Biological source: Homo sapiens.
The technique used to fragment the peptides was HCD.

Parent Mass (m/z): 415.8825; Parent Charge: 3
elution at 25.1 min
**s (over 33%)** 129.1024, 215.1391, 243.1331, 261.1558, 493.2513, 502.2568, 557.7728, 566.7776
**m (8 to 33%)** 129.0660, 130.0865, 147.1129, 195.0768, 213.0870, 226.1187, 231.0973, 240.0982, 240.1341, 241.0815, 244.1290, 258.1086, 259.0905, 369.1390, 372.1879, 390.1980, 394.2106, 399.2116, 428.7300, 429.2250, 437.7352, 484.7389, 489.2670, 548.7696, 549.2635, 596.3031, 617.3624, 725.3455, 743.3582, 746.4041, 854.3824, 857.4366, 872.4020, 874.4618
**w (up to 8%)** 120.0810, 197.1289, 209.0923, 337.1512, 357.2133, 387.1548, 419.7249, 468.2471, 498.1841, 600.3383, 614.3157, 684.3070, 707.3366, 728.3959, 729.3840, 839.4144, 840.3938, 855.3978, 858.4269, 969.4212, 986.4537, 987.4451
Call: LEEQEKVENK - high, 99%
Formula: C52H88N14O21
Calculated mass: 1244.6248 Da
Source protein: Centrosomal protein 43 (CEP43, O95684)
Protein's organism: Homo sapiens
Observed mass: 1244.626 Da
Order taken from the database: none
Fragment matches: 129.1024 is y1-H2O, 130.0865 is y1-NH3, 147.1129 is y1, 215.1391 is a2, 231.0973 is internal-EE-CO, 240.0982 is internal-EQ-H2O, 241.0815 is internal-EE-H2O, 243.1331 is b2, 244.1290 is y2-NH3, 258.1086 is internal-EQ, 259.0905 is internal-EE, 261.1558 is y2, 357.2133 is internal-EKV, 372.1879 is y3-H2O, 390.1980 is y3, 429.2250 is y7-NH3^2, 437.7352 is y7^2, 489.2670 is y4, 502.2568 is y8^2, 557.7728 is y9-H2O^2, 566.7776 is y9^2, 600.3383 is y5-NH3, 617.3624 is y5, 728.3959 is y6-H2O, 729.3840 is y6-NH3, 746.4041 is y6, 839.4144 is b7-NH3, 857.4366 is y7-NH3, 874.4618 is y7